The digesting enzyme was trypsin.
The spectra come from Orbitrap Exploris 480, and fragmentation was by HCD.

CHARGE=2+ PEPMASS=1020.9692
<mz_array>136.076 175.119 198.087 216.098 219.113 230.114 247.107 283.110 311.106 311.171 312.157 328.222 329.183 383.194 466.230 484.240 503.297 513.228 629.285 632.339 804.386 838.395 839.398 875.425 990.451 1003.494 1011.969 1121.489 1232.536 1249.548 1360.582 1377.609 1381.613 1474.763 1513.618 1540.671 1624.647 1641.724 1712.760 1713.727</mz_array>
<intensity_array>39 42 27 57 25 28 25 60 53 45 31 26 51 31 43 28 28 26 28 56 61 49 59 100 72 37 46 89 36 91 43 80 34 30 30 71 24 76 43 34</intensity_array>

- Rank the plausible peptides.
  QSLATYQQMDAGDESLQR (firm)

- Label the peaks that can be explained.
  175.119 (y1) | 503.297 (y4) | 632.339 (y5) | 804.386 (y7) | 875.425 (y8) | 990.451 (y9) | 1121.489 (y10) | 1249.548 (y11) | 1377.609 (y12) | 1540.671 (y13) | 1641.724 (y14) | 1712.760 (y15) | 216.098 (b2) | 329.183 (b3) | 1360.582 (y12-NH3) | 198.087 (b2-H2O) | 311.171 (b3-H2O) | 312.157 (b3-NH3) | 383.194 (b4-NH3) | 484.240 (b5-NH3) | 1011.969 (prec-H2O²⁺) | 136.076 (immonium Y)

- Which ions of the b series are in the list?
  b2 and b3.

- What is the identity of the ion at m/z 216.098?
  The peak at m/z 216.098 is assigned to b2, which represents the first 2 residues (QS), charge 1+.

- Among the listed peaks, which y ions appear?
  y1, y4, y5, y7, y8, y9, y10, y11, y12, y13, y14 and y15.

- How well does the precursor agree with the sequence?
  The mass error is +1.0 ppm, as the calculated m/z is 1020.9682.